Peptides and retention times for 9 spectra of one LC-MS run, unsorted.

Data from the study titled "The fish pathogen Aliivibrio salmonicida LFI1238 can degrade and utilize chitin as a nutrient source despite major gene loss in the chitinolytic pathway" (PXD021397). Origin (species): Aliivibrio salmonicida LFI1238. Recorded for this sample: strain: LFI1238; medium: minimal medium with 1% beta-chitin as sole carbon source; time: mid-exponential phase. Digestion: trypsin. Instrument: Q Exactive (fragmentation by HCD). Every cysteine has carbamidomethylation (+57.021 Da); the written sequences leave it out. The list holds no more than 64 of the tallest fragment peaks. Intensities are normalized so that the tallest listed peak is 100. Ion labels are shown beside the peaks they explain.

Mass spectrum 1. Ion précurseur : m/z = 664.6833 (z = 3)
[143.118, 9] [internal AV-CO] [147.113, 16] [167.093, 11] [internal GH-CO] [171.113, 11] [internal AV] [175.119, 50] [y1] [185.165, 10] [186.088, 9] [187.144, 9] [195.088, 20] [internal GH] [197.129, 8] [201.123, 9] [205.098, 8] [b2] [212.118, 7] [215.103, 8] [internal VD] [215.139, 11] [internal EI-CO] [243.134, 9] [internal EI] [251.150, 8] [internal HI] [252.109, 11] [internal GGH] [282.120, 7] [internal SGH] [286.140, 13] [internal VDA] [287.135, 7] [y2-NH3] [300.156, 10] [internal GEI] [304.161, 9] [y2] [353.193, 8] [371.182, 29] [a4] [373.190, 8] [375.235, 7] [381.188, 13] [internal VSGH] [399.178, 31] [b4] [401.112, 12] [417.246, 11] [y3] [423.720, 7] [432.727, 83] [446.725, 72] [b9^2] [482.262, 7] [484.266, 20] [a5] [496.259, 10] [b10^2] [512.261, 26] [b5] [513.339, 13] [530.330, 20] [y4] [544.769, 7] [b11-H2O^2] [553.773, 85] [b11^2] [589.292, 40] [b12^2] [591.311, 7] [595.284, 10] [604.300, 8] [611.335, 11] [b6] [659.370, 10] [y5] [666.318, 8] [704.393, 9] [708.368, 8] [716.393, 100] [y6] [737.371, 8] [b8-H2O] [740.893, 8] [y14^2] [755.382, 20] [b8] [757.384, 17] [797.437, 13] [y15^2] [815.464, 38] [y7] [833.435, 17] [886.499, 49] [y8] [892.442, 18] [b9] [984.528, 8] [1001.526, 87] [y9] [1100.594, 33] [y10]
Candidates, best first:
* FGGHIVSGHVDAVGEIIER	high
Elution time: 28.2 minutes

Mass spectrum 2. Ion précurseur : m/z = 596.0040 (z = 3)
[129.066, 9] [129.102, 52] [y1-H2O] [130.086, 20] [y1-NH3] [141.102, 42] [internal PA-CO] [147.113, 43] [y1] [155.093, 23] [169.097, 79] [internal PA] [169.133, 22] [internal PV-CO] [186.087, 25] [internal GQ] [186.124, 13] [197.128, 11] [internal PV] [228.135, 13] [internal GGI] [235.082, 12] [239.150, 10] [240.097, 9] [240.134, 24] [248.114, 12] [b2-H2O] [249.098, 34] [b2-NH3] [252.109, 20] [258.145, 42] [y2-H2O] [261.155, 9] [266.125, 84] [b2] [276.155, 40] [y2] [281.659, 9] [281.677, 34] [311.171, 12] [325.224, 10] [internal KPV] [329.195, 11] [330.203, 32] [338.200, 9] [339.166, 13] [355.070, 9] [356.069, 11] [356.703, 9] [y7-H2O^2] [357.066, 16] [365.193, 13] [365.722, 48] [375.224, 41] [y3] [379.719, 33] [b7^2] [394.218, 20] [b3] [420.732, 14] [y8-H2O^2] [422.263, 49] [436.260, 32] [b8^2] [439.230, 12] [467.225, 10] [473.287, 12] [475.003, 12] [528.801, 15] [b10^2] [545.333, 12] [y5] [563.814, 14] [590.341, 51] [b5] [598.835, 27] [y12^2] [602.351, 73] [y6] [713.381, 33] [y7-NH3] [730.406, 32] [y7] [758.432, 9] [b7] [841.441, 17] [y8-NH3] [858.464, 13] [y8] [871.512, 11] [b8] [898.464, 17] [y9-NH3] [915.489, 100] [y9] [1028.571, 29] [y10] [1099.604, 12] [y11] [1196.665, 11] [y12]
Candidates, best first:
* HQKPVPALGQQGGIVEK	high
Elution time: 15.6 minutes

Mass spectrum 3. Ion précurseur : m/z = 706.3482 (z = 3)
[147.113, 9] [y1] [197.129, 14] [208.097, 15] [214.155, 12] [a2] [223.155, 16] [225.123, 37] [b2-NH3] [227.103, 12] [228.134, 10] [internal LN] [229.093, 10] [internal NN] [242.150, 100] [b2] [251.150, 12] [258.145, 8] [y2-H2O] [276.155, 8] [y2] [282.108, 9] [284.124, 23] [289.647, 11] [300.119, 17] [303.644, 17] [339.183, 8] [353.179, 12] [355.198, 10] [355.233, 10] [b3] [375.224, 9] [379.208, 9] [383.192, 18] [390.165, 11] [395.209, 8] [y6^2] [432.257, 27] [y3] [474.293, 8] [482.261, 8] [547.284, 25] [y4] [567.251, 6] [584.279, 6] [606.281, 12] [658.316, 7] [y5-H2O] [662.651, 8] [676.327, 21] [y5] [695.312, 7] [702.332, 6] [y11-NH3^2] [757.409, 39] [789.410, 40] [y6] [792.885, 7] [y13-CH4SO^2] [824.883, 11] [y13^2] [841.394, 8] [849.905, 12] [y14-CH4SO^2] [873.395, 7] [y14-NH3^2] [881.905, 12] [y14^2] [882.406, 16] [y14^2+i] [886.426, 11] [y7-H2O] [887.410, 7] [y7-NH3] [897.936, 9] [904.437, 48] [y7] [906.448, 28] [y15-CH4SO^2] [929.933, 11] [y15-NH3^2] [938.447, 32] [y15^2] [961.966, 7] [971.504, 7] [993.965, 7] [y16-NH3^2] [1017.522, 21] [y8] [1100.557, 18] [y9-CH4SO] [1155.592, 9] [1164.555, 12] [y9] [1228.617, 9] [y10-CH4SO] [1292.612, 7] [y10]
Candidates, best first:
* IQLNNNQQM[+15.9949]IDLEDREK	high
Elution time: 21.3 minutes

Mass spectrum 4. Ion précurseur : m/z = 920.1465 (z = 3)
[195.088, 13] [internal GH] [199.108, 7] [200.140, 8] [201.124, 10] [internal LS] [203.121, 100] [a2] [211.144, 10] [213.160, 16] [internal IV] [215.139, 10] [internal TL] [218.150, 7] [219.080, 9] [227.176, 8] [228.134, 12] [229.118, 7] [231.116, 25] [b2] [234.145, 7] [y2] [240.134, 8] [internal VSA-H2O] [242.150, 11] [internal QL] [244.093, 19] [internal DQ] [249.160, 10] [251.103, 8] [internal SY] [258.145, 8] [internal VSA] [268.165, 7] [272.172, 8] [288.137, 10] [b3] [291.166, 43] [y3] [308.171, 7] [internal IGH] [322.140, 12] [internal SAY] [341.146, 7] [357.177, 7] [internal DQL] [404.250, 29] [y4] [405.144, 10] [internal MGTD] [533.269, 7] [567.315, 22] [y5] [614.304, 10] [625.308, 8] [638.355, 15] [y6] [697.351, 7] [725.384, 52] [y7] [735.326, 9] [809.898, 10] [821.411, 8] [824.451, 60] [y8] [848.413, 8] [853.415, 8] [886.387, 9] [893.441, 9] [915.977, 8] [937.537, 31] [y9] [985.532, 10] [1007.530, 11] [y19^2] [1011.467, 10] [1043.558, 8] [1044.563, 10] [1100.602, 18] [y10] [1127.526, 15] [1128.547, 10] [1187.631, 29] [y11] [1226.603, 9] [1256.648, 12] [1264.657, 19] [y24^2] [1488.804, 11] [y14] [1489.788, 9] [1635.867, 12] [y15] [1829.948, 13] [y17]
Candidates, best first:
* VMGTDQLAIGHFSTLSYIVSAYIGSK	high
Elution time: 61.8 minutes

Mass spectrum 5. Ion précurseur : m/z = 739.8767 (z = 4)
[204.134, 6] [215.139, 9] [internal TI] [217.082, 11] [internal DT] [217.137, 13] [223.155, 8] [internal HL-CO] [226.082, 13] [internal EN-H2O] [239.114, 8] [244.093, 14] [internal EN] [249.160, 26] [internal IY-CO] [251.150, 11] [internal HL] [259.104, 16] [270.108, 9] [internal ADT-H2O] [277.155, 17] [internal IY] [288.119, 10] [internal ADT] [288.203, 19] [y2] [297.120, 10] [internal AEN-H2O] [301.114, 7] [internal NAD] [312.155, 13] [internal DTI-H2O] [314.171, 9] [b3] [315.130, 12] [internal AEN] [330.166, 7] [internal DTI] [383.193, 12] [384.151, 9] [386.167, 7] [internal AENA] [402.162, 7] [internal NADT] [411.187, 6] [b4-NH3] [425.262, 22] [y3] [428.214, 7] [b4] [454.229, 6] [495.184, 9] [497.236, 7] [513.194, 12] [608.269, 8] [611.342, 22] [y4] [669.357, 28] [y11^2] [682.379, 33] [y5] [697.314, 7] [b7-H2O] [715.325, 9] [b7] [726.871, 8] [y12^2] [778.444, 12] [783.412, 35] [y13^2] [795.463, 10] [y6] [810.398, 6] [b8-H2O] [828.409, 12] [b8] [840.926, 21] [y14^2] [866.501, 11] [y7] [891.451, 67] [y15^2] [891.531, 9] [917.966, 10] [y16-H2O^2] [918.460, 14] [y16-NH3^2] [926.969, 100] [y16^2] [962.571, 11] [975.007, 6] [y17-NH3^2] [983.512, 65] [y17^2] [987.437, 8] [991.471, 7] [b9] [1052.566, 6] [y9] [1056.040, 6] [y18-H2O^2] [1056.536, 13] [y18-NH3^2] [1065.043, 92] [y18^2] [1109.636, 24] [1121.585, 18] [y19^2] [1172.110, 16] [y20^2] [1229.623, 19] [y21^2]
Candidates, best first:
* LAENADTIYLATDLDREGEAIAWHLR	high
Elution time: 49.7 minutes

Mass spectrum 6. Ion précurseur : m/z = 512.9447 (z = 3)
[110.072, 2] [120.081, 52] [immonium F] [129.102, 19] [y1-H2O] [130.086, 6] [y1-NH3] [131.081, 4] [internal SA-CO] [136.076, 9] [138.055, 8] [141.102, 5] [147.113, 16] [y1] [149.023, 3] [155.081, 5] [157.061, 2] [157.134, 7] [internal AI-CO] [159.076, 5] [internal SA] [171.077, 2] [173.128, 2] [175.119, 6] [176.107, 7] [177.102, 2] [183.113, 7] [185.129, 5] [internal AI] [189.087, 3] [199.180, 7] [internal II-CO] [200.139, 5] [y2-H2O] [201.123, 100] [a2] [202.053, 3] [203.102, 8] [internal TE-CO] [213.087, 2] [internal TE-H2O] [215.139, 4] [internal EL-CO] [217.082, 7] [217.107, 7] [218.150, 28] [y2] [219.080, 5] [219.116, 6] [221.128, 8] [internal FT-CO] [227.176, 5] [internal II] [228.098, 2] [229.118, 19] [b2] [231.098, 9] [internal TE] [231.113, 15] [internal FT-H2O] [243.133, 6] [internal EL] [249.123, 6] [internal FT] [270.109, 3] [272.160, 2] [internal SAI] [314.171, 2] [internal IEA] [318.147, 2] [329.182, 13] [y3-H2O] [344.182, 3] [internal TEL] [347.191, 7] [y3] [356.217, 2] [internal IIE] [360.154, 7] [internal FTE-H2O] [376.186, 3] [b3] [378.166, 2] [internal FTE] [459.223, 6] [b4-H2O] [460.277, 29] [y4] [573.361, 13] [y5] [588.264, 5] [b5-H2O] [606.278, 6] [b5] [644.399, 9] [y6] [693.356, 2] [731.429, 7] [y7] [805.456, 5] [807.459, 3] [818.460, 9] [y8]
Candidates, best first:
* DLFTELSSAIIEAK	high
Elution time: 70.2 minutes

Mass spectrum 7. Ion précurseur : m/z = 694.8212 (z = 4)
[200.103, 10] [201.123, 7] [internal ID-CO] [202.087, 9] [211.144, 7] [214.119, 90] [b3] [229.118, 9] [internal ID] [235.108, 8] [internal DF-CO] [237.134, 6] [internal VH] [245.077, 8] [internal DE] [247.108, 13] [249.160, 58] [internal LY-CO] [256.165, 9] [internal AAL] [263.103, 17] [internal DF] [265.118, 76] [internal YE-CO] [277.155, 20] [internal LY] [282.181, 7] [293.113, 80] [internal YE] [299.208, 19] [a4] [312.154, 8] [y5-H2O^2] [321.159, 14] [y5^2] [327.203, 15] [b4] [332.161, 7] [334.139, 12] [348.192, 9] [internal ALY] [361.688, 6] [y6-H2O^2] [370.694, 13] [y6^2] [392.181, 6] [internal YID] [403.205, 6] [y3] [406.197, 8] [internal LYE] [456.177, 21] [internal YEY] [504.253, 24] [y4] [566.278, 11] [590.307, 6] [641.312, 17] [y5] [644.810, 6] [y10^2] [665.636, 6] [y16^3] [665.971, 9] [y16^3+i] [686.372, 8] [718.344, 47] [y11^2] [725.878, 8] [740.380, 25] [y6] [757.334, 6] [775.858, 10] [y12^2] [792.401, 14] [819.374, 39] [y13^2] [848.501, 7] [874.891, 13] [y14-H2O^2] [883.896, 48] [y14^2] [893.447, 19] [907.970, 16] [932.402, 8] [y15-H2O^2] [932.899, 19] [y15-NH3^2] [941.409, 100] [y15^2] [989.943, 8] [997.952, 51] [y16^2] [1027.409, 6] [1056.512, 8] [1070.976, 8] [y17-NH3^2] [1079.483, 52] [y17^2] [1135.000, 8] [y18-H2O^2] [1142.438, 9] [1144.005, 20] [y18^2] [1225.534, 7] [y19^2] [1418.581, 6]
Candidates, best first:
* AAALYEYIDESDFYRNDVHTNNR	high
Elution time: 35.8 minutes

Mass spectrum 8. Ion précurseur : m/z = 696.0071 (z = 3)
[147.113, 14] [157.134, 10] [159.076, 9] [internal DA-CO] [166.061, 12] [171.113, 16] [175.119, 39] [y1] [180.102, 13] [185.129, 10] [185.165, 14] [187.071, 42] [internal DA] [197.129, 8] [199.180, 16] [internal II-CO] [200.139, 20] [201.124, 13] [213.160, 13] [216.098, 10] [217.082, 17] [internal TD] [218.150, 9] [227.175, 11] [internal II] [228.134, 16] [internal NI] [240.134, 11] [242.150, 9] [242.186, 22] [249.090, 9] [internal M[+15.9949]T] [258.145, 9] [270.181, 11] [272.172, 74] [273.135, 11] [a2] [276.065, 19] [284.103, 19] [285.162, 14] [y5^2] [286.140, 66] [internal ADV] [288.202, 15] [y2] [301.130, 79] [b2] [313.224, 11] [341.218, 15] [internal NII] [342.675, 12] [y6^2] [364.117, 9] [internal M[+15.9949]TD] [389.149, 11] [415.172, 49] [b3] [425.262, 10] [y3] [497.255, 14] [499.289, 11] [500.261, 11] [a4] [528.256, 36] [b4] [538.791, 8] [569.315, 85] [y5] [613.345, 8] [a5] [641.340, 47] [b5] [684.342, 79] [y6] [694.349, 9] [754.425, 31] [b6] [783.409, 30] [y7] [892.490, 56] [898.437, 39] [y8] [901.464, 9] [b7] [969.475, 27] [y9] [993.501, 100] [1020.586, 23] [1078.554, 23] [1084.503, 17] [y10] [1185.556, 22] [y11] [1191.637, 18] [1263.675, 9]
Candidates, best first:
* YHNIIIM[+15.9949]TDADVDGSHIR	high
Apparently also in the isolation window: KALGEPSAFTTLR [z=2] - b2 200.139, b3 313.224, b5 499.289, y8 892.490, y10 1078.554, y11 1191.637
Elution time: 23.2 minutes

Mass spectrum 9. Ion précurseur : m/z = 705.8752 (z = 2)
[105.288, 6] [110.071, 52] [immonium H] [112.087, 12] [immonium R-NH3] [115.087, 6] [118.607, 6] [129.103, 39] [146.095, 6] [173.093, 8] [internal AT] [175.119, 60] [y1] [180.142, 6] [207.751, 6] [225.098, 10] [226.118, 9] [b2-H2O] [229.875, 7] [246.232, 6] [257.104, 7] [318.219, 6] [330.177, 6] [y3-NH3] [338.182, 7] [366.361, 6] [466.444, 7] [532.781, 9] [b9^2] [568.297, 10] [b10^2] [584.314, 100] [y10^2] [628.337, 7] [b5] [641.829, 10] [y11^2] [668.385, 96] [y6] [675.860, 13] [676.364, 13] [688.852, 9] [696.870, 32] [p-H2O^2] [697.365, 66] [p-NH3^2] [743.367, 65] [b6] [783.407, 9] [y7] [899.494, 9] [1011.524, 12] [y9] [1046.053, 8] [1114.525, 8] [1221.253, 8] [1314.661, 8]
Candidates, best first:
* KDRVEDALHATR	high
Elution time: 12.9 minutes